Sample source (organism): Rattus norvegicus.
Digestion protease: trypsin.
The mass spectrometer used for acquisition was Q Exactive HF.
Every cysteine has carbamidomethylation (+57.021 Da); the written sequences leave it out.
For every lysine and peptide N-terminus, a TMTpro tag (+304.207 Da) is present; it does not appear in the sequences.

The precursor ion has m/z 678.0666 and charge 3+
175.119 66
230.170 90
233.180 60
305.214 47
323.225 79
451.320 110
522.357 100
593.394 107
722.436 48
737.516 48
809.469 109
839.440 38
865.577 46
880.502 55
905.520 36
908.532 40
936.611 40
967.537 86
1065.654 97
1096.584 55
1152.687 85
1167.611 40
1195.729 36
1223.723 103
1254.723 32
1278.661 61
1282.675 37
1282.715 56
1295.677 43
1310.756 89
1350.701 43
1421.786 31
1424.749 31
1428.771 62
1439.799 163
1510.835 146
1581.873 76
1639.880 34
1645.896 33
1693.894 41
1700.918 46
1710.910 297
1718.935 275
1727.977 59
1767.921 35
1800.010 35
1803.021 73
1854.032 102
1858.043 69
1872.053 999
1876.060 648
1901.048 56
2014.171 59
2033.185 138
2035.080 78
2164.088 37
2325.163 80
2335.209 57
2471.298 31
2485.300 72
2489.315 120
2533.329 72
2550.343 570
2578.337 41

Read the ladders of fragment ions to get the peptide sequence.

The precursor at m/z 678.0666, charge 3+, has a neutral mass of 2031.178 Da.

Reading the y ions from the C-terminus, with water plus a proton (19.018) as the start:
y1 451.320: +432.302 = K(+304.21)
y2 522.357: +71.037 = A
y3 593.394: +71.037 = A
y4 722.436: +129.042 = E
y5 809.469: +87.033 = S
y6 880.502: +71.033 = A
y7 967.537: +87.035 = S
y8 1096.584: +129.047 = E
y9 1167.611: +71.027 = A
y10 1295.677: +128.066 = Q
MH+ minus the last y ion: 736.51 = K(+304.21) with the terminal +304.21

b ladder as read from the N-terminus, with a proton (1.007) as the base:
b1 737.516: +736.509 = K(+304.21) with the terminal +304.21
b2 865.577: +128.061 = Q
b3 936.611: +71.034 = A
b4 1065.654: +129.043 = E
b5 1152.687: +87.033 = S
b6 1223.723: +71.036 = A
b7 1310.756: +87.033 = S
b8 1439.799: +129.043 = E
b9 1510.835: +71.036 = A
b10 1581.873: +71.038 = A
MH+ minus water minus the last b ion: 432.30 = K(+304.21)

Calculated mass 2031.178 Da; matched peptide KQAESASEAAK.

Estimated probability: 99%
Ion assignments: y1 (451.320) | y2 (522.357) | y3 (593.394) | y4 (722.436) | y5 (809.469) | y6 (880.502) | y7 (967.537) | y8 (1096.584) | y9 (1167.611) | y10 (1295.677) | b1 (737.516) | b2 (865.577) | b3 (936.611) | b4 (1065.654) | b5 (1152.687) | b6 (1223.723) | b7 (1310.756) | b8 (1439.799) | b9 (1510.835) | b10 (1581.873) | b8-H2O (1421.786) | a6 (1195.729) | tag ion (305.214)